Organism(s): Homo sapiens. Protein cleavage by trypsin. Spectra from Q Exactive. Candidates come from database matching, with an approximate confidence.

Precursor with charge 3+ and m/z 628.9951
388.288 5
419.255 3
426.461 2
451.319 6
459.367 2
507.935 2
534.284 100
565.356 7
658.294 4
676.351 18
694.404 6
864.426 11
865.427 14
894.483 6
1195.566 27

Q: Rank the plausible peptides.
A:
1. (tmtpro)-NDWRDAEENK(tmtpro) (99%)

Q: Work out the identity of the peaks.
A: 534.284 [b2], 676.351 [y8^2], 565.356 [y2], 894.483 [y5], 451.319 [y1], 694.404 [y3], 419.255 [b1]

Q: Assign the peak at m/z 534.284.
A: That peak, m/z 534.284, is b2: the first 2 residues (ND), charge 1+.

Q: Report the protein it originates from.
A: Caldesmon (CALD1, Q05682), residues 175 to 184.

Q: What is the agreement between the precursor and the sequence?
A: We calculate m/z 628.9947, so the error is +0.6 ppm.